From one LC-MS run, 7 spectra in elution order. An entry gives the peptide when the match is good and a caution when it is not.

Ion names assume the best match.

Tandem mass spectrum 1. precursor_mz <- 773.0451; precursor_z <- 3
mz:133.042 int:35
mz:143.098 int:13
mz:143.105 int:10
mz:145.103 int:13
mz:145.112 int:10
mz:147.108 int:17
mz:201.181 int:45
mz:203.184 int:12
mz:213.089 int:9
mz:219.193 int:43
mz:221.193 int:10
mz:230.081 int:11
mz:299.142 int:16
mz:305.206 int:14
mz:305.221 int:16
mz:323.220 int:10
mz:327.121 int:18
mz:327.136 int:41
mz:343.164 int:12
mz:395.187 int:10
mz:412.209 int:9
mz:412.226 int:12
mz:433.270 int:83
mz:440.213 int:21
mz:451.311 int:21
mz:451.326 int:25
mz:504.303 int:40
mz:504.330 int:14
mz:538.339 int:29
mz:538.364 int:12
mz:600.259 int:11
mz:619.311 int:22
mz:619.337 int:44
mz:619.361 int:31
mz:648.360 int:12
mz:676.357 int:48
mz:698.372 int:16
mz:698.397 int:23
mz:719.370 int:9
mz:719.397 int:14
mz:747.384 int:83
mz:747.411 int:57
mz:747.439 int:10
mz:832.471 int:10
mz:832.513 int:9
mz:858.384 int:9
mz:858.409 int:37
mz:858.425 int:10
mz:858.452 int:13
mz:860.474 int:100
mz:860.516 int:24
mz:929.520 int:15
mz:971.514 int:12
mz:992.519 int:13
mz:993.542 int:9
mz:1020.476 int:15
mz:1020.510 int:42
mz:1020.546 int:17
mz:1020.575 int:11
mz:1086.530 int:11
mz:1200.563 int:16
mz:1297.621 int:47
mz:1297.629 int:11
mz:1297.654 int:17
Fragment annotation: 451.311 = y1 +K[iTRAQ8plex], 698.372 = y3 +C[Carbamidomethyl]S, 858.409 = y4 +C[Carbamidomethyl], 971.514 = y5 +L, 1086.530 = y6 +N[Deamidated], 1200.563 = y7 +N, 1297.621 = y8 +P, 433.270 = b1 +[iTRAQ8plex]-Q, 504.303 = b2 +A, 619.337 = b3 +D, 676.357 = b4 +G, 747.384 = b5 +A, 860.474 = b6 +L, 1020.510 = b7 +C[Carbamidomethyl], 648.360 = a4, 719.397 = a5, 440.213 = internal PNN[Deamidated]L, 133.042 = imm(C(cam))
Peptide: [iTRAQ8plex]-QADGALC[Carbamidomethyl]PNN[Deamidated]LC[Carbamidomethyl]C[Carbamidomethyl]SK[iTRAQ8plex]
ID confidence: tentative, 60%
Next best: [iTRAQ8plex]-QADGALC[Carbamidomethyl]PN[Deamidated]NLC[Carbamidomethyl]C[Carbamidomethyl]SK[iTRAQ8plex], speculative, 35%
Too few site-determining ions to place the modification firmly.
Source protein: chitinase (Ahy_A07g034409, A0A445CBT7)
Species: Arachis hypogaea
Observed mass: 2316.113 Da

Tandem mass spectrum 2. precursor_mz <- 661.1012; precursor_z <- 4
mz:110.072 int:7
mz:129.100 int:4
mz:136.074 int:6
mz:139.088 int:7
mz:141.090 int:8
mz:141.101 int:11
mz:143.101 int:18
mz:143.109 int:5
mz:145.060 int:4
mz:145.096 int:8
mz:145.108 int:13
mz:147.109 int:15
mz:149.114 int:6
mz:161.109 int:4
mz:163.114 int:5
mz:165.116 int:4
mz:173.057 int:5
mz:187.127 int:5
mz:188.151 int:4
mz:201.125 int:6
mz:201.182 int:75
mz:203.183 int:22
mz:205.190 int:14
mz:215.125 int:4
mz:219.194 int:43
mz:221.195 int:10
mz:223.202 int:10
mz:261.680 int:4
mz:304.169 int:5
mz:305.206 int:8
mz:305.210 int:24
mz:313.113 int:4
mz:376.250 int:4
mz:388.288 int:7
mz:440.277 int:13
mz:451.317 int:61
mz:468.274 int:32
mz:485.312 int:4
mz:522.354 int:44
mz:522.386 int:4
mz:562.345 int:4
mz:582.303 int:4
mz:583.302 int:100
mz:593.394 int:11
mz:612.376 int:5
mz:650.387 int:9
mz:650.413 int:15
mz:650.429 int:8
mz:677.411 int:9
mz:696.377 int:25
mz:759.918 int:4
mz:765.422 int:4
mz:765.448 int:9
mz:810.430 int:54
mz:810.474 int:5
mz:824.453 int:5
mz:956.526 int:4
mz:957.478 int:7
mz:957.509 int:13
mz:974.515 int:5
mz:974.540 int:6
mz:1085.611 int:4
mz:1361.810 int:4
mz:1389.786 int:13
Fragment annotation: 451.317 = y1 +K[iTRAQ8plex], 522.354 = y2 +A, 261.680 = y2^2+, 593.394 = y3 +A, 650.413 = y4 +G, 765.448 = y5 +N[Deamidated], 468.274 = b1 +[iTRAQ8plex]-Y, 583.302 = b2 +D, 696.377 = b3 +L, 810.430 = b4 +N, 957.509 = b5 +F, 1389.786 = b6 +K[iTRAQ8plex], 759.918 = b7^2+ +E, 824.453 = b8^2+ +E, 440.277 = a1, 1361.810 = a6, 145.060 = internal N[Deamidated]G-CO, 173.057 = internal N[Deamidated]G, 562.345 = internal K[iTRAQ8plex]E, 136.074 = imm(Y), 305.210 = intact tag
Peptide: [iTRAQ8plex]-YDLNFK[iTRAQ8plex]EENN[Deamidated]N[Deamidated]GAAK[iTRAQ8plex]
ID confidence: tentative, 45%
Next best: [iTRAQ8plex]-YDLNFK[iTRAQ8plex]EEN[Deamidated]NN[Deamidated]GAAK[iTRAQ8plex], tentative, 40%; [iTRAQ8plex]-YDLNFK[iTRAQ8plex]EENNN[Deamidated]GAAK[iTRAQ8plex] at M+1, speculative, 15%
Observed mass: 2640.376 Da

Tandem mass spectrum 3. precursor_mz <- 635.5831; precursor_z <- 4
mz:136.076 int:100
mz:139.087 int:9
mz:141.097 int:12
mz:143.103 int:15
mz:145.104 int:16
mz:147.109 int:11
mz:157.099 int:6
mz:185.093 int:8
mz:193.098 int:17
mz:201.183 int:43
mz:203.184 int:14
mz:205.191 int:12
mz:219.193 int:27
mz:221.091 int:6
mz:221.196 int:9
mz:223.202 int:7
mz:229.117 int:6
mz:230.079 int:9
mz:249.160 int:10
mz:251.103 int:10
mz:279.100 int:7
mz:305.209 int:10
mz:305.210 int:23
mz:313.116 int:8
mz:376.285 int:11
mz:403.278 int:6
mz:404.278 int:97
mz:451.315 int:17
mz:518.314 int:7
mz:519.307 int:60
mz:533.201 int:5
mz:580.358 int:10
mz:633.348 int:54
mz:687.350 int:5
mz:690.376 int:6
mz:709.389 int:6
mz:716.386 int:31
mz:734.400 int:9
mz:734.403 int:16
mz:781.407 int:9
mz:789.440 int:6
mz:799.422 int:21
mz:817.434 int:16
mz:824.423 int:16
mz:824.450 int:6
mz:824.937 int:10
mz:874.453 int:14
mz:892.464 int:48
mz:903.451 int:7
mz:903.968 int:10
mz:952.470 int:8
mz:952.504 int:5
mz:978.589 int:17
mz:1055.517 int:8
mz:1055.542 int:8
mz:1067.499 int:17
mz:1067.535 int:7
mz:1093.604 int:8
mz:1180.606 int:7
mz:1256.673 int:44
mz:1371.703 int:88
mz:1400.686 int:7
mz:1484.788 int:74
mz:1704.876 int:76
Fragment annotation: 451.315 = y1 +K[iTRAQ8plex], 580.358 = y2 +E, 978.589 = y5 +RLE, 1093.604 = y6 +D, 1256.673 = y7 +Y, 1371.703 = y8 +D, 1484.788 = y9 +I, 824.423 = y10^2+ +Y, 1704.876 = y11 +G, 903.451 = y12^2+ +T, 404.278 = b1 +[iTRAQ8plex]-V, 519.307 = b2 +N[Deamidated], 633.348 = b3 +N, 734.400 = b4 +T, 892.464 = b6 +TG, 1055.542 = b7 +Y, 716.386 = b4-H2O, 817.434 = b5-H2O, 874.453 = b6-H2O, 376.285 = a1, 193.098 = internal GY-CO, 221.091 = internal GY, 229.117 = internal ID, 136.076 = imm(Y), 305.210 = intact tag
Peptide: [iTRAQ8plex]-VN[Deamidated]NTTGYIDYDRLEEK[iTRAQ8plex]
ID confidence: good, 85%
Next best: [iTRAQ8plex]-VNN[Deamidated]TTGYIDYDRLEEK[iTRAQ8plex], speculative, 15%
Too few site-determining ions to place the modification firmly.
Share of listed intensity explained: 67%
Bond coverage: 13 of 15
Observed mass: 2538.303 Da
Stretches of unproven order: R12-E14

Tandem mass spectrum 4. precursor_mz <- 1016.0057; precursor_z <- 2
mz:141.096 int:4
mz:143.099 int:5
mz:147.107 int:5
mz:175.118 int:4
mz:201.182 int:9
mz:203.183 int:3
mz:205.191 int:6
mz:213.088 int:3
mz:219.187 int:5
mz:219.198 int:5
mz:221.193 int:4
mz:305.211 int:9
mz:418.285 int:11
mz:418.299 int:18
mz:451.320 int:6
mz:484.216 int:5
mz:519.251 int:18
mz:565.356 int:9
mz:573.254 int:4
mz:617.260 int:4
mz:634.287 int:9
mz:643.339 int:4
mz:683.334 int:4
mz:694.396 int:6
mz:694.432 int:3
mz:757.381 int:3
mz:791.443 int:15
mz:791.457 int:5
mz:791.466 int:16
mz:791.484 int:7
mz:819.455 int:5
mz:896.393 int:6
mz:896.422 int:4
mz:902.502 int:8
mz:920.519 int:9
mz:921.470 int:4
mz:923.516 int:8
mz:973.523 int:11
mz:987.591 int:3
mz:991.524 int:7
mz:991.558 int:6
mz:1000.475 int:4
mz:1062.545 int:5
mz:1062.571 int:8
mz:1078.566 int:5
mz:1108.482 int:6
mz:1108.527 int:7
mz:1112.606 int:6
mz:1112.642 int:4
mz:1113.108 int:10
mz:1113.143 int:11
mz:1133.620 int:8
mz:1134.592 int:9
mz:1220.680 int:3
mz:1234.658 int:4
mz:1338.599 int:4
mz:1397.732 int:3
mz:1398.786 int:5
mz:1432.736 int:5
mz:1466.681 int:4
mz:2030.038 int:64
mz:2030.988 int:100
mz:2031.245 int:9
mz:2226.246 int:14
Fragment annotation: 175.118 = y1 +R, 519.251 = y4 +NTE, 634.287 = y5 +N[Deamidated], 896.422 = y7 +VY, 1108.482 = y9 +PD, 418.299 = b1 +[iTRAQ8plex]-I, 565.356 = b2 +F, 694.396 = b3 +E, 923.516 = b5 +TQ, 1234.658 = b8 +PDV, 1397.732 = b9 +Y, 617.260 = y5-NH3, 2030.988 = precursor, 305.211 = intact tag
Peptide: [iTRAQ8plex]-IFETQPDVYN[Deamidated]NTER
ID confidence: firm, 98%
Next best: -
Share of listed intensity explained: 35%
Bond coverage: 9 of 13
Observed mass: 2029.997 Da
Stretches of unproven order: T4-Q5, P6-D7, N11-E13

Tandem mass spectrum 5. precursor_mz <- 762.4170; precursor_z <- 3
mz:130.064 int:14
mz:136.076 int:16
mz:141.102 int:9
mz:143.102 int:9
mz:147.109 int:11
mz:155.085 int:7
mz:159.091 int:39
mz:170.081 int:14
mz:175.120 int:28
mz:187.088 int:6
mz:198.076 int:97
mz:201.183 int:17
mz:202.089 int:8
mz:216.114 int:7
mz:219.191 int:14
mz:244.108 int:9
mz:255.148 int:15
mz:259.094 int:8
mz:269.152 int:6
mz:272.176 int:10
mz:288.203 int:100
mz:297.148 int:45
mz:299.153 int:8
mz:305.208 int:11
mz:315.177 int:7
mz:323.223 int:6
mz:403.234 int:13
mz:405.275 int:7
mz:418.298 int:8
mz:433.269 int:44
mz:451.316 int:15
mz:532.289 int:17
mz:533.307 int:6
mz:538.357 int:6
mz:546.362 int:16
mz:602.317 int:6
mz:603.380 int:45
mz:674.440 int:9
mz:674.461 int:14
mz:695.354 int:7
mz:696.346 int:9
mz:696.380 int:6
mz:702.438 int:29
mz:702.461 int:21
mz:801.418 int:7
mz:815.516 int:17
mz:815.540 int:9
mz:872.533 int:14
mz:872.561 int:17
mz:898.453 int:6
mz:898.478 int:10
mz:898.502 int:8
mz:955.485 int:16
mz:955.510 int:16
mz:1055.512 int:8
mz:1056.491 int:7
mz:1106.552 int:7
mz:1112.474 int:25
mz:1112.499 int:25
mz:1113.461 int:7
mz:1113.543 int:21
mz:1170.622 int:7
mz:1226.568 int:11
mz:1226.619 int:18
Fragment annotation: 175.120 = y1 +R, 288.203 = y2 +L, 403.234 = y3 +N[Deamidated], 602.317 = y5 +AQ, 801.418 = y7 +AQ, 898.478 = y8 +P, 955.485 = y9 +G, 433.269 = b1 +[iTRAQ8plex]-Q, 546.362 = b2 +I, 603.380 = b3 +G, 702.438 = b4 +V, 815.540 = b5 +I, 872.561 = b6 +G, 405.275 = a1, 159.091 = imm(W)
Peptide: [iTRAQ8plex]-QIGVIGWGSQGPAQAQN[Deamidated]LR
ID confidence: firm, 98%
Next best: -
Share of listed intensity explained: 37%
Bond coverage: 13 of 18
Observed mass: 2284.229 Da
Stretches of unproven order: W7-Q10, A13-Q14, A15-Q16

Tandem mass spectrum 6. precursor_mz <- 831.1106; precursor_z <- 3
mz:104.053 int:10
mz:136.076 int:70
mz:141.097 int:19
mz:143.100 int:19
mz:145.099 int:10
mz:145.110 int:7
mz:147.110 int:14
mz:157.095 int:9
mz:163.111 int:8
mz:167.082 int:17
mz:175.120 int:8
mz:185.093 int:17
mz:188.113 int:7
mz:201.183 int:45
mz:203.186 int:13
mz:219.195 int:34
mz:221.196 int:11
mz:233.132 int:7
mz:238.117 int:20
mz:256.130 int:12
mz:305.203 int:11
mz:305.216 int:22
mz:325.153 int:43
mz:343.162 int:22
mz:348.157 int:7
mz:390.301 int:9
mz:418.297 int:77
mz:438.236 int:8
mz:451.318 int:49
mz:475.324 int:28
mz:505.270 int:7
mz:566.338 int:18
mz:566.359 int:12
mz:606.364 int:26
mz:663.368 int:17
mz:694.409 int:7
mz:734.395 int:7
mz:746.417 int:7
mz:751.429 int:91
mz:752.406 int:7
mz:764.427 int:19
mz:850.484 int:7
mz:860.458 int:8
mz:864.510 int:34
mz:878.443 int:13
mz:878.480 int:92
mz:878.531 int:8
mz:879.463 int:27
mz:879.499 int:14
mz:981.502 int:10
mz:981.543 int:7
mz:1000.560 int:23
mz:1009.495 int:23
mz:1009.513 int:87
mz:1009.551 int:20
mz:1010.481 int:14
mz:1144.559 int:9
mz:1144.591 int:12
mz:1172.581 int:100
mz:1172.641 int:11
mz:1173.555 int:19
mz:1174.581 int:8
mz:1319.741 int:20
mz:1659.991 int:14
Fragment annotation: 451.318 = y1 +K[iTRAQ8plex], 566.338 = y2 +D, 694.409 = y3 +Q, 751.429 = y4 +G, 864.510 = y5 +L, 1319.741 = y10, 418.297 = b1 +[iTRAQ8plex]-L, 475.324 = b2 +G, 606.364 = b3 +M, 663.368 = b4 +G, 764.427 = b5 +T, 878.480 = b6 +N, 1009.513 = b7 +M, 1172.581 = b8 +Y, 734.395 = y4-NH3, 746.417 = b5-H2O, 860.458 = b6-H2O, 390.301 = a1, 167.082 = internal PS-H2O, 185.093 = internal PS, 343.162 = internal PSSA, 348.157 = internal YPS, 104.053 = imm(M), 136.076 = imm(Y)
Peptide: [iTRAQ8plex]-LGMGTNMYPSSALLGQDK[iTRAQ8plex]
ID confidence: tentative, 45%
Next best: [iTRAQ8plex]-LGMGTNMYPSASLLGQDK[iTRAQ8plex], tentative, 40%
More than one peptide fits the precursor and some of the fragments.
Observed mass: 2490.310 Da

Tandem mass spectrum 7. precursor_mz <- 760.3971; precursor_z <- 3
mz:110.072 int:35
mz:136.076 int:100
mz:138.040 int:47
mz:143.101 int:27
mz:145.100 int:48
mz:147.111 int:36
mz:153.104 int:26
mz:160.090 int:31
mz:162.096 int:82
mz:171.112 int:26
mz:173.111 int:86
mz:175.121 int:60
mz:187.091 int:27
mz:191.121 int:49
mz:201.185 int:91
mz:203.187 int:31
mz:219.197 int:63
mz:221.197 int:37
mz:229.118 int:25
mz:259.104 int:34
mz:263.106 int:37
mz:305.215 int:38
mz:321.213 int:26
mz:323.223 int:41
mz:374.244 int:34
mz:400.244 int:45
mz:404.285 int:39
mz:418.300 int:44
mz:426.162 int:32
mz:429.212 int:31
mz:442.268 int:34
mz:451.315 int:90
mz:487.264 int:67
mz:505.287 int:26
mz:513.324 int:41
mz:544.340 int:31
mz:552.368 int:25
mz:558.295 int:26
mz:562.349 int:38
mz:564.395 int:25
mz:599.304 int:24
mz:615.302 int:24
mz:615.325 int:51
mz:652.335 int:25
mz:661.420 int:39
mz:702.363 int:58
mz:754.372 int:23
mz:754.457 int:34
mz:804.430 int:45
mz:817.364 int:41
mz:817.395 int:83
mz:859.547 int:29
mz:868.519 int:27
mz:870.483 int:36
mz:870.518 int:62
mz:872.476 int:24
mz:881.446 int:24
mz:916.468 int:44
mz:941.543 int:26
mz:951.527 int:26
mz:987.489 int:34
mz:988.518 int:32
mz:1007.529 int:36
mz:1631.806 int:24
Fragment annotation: 175.121 = y1 +R, 487.264 = y4 +PTN, 558.295 = y5 +A, 615.325 = y6 +G, 702.363 = y7 +S, 817.395 = y8 +D, 916.468 = y9 +V, 987.489 = y10 +A, 263.106 = b2 +FD, 426.162 = b3 +Y, 652.335 = b5 +IL, 881.446 = b7 +TQ, 429.212 = internal TQQA, 136.076 = imm(Y)
Peptide: FDYILTQQALVAVDSGAPTNR
ID confidence: firm, 99%
Next best: -
Share of listed intensity explained: 26%
Bond coverage: 12 of 20
Observed mass: 2278.169 Da
Stretches of unproven order: F1-D2, T6-Q7, Q8-V11, P18-N20

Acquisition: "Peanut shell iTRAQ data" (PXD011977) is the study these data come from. Origin (species): Arachis hypogaea. Sample conditions: run type: fraction series; material: shell; extract: high-pH reversed-phase peptide fraction; itraq channels: mixed treatment conditions. The digesting enzyme was trypsin. These spectra were measured on TripleTOF 5600.